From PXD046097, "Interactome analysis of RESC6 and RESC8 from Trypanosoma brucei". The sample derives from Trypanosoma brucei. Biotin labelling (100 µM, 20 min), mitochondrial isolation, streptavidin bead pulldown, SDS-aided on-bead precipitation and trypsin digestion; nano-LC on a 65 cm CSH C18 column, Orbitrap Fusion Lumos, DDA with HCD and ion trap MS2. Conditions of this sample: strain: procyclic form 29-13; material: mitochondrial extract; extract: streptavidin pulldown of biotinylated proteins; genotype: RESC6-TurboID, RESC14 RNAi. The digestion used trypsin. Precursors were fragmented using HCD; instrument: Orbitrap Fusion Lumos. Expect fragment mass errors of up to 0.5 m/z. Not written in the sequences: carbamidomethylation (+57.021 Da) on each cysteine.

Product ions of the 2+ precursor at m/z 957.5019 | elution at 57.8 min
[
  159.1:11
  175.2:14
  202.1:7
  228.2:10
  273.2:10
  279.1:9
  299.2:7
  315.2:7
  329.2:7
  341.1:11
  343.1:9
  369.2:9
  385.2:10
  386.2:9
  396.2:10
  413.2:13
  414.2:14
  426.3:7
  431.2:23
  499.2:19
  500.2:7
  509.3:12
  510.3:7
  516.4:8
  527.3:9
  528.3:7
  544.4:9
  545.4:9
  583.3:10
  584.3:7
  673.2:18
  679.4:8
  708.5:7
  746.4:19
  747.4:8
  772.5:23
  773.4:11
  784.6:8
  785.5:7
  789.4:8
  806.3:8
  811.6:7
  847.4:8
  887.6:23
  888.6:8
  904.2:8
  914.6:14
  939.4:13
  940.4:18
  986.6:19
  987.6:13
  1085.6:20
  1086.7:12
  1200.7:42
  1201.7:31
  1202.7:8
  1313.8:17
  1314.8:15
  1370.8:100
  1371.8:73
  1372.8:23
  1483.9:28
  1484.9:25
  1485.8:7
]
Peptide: GTSNAIGIDVVDVQQLER (prob. 0.99)
Molecular formula: C80H136N24O30 | Monoisotopic mass: 1912.9854 Da | Share of listed intensity explained: 62% | Protein: Uncharacterized protein (Tb11.01.5580, Q382D6) | Precursor neutral mass: 1912.989 Da | Order not fixed by the main ion series: G1-T2, S3-A5, V13-Q14, Q15-E17
Annotation:
[
  159.1:11 b2
  175.2:14 y1
  202.1:7 unknown
  228.2:10 b3-H2O
  273.2:10 unknown
  279.1:9 unknown
  299.2:7 unknown
  315.2:7 unknown
  329.2:7 unknown
  341.1:11 unknown
  343.1:9 b4-NH3
  369.2:9 unknown
  385.2:10 unknown
  386.2:9 unknown
  396.2:10 unknown
  413.2:13 b5-H2O
  414.2:14 b5-NH3
  426.3:7 unknown
  431.2:23 b5
  499.2:19 unknown
  500.2:7 unknown
  509.3:12 unknown
  510.3:7 unknown
  516.4:8 a6
  527.3:9 b6-NH3 or y4-H2O
  528.3:7 unknown
  544.4:9 b6
  545.4:9 y4
  583.3:10 b7-H2O
  584.3:7 unknown
  673.2:18 unknown
  679.4:8 unknown
  708.5:7 unknown
  746.4:19 unknown
  747.4:8 unknown
  772.5:23 y6
  773.4:11 y6 isotope
  784.6:8 unknown
  785.5:7 unknown
  789.4:8 unknown
  806.3:8 unknown
  811.6:7 unknown
  847.4:8 unknown
  887.6:23 y7
  888.6:8 y7 isotope
  904.2:8 unknown
  914.6:14 unknown
  939.4:13 unknown
  940.4:18 unknown
  986.6:19 y8
  987.6:13 y8 isotope
  1085.6:20 y9
  1086.7:12 y9 isotope
  1200.7:42 y10
  1201.7:31 y10 isotope
  1202.7:8 unknown
  1313.8:17 y11
  1314.8:15 y11 isotope
  1370.8:100 y12
  1371.8:73 y12 isotope
  1372.8:23 unknown
  1483.9:28 y13
  1484.9:25 y13 isotope
  1485.8:7 unknown
]